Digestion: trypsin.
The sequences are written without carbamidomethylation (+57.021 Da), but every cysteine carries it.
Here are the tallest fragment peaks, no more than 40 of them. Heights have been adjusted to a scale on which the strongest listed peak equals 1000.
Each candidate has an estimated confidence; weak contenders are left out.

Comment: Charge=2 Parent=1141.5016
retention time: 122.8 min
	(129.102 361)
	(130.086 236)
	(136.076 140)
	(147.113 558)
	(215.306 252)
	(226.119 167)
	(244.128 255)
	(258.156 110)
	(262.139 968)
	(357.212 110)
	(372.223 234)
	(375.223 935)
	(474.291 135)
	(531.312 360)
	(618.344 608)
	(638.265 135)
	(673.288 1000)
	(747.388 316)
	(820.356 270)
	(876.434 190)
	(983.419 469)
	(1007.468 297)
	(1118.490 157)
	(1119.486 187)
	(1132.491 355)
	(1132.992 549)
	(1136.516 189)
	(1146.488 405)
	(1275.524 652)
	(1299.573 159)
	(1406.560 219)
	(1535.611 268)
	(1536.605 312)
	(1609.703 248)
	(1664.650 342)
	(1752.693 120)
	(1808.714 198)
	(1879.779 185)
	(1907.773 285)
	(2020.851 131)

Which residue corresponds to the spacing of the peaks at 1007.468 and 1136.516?
The spacing comes out at 129.048. That corresponds to glutamate (E), residue mass 129.043.

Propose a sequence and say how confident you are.
TREGNDFYYEMEESGVLDK
Probability correct: 0.99

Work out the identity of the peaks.
147.113: y1
262.139: y2
375.223: y3
474.291: y4
531.312: y5
618.344: y6
747.388: y7
876.434: y8
1007.468: y9
1136.516: y10
1299.573: y11
1609.703: y13
258.156: b2
673.288: b6
820.356: b7
983.419: b8
1146.488: b9
1275.524: b10
638.265: b10^2
1406.560: b11
1535.611: b12
1664.650: b13
1808.714: b15
1907.773: b16
2020.851: b17
129.102: y1-18
130.086: y1-17
244.128: y2-18
357.212: y3-18
1119.486: y10-17
1118.490: a9
1879.779: a16
1132.491: precursor-18^2
1132.992: precursor-17^2
136.076: imm Y
1536.605: b12 iso1

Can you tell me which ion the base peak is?
m/z 673.288 is labelled b6, which refers to the first 6 residues (TREGND), charge 1+.